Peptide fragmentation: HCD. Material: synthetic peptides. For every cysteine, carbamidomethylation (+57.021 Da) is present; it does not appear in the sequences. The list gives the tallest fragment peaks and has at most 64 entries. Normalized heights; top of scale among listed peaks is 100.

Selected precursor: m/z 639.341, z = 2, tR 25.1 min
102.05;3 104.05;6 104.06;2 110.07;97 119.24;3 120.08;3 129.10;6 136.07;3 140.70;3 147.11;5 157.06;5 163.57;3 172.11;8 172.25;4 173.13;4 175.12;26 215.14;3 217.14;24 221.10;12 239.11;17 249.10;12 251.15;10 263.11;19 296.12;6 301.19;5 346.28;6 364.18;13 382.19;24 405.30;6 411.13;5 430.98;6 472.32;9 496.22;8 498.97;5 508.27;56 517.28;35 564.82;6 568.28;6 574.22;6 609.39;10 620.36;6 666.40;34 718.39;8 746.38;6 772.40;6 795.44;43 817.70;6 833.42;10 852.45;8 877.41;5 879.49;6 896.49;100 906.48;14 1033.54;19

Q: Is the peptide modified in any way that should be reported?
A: No, there is none to report.

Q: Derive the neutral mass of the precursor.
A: The neutral mass is 1276.667 Da, from (m/z − 1.00728) × 2.

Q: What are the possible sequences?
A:
* MLHTEGHALLR - 99%

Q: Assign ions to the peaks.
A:
| m/z | ion |
|---|---|
| 102.05 | imm(E) |
| 104.05 | imm(M) |
| 110.07 | imm(H) |
| 175.12 | y1 |
| 217.14 | a2 |
| 221.10 | int(HT-H2O) |
| 239.11 | int(HT) |
| 251.15 | int(LH) |
| 364.18 | b3-H2O |
| 382.19 | b3 |
| 472.32 | y4 |
| 508.27 | y9-H2O 2+ |
| 517.28 | y9 2+ |
| 564.82 | y10-H2O 2+ |
| 609.39 | y5 |
| 666.40 | y6 |
| 795.44 | y7 |
| 877.41 | b8 |
| 896.49 | y8 |
| 1033.54 | y9 |

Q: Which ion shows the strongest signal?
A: At m/z 896.49 the ion is y8, which denotes the last 8 residues (TEGHALLR), charge 1+.

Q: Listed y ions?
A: y1, y4, y5, y6, y7, y8 and y9.

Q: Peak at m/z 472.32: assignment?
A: m/z 472.32 corresponds to y4, i.e. the last 4 residues (ALLR), charge 1+.

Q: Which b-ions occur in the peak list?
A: b3 and b8.